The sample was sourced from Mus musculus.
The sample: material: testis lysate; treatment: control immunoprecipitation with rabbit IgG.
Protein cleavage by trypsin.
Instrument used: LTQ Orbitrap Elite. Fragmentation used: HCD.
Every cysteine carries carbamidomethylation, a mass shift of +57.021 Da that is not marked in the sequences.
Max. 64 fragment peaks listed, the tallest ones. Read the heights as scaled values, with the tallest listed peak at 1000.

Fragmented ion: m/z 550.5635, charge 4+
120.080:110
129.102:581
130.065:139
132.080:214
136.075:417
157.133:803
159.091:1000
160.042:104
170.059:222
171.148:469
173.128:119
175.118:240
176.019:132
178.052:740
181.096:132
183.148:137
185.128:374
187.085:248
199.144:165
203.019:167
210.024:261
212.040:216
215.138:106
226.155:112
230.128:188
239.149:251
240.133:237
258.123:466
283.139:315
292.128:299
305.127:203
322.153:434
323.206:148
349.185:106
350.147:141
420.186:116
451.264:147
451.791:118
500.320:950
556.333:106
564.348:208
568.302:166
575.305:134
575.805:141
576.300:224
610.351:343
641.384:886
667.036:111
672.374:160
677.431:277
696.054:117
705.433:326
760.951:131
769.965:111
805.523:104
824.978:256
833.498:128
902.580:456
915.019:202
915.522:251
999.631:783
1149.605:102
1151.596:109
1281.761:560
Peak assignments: 175.118 = y1 +R, 451.264 = y3 +IY, 564.348 = y4 +L, 677.431 = y5 +L, 805.523 = y6 +K, 902.580 = y7 +P, 451.791 = y7^2+, 999.631 = y8 +P, 500.320 = y8^2+, 1281.761 = y11 +PGQ, 641.384 = y11^2+, 705.433 = y12^2+ +K, 833.498 = y14^2+ +QQ, 915.019 = y15^2+ +Y, 610.351 = y15^3+, 672.374 = y16^3+ +W, 696.054 = y17^3+ +A, 185.128 = b2 +LA, 760.951 = y13-17^2+, 824.978 = y14-17^2+, 157.133 = a2, 226.155 = KP internal, 230.128 = AW-28 internal, 258.123 = AW internal, 283.139 = PGQ internal, 292.128 = YQ internal, 322.153 = WY-28 internal, 323.206 = PPK internal, 350.147 = WY internal, 420.186 = YQQ internal, 136.075 = Imm-Y, 159.091 = Imm-W, 915.522 = y15^2+ isotope
Peptide matches:
1) LAWYQQKPGQPPKLLIYR: 99%
Monoisotopic mass: 2198.2364 Da
Matched intensity: 65%
Measured neutral mass: 2198.225 Da
Termini: one end was not made by the enzyme
Residues the ladder does not order: P8-Q10, I16-Y17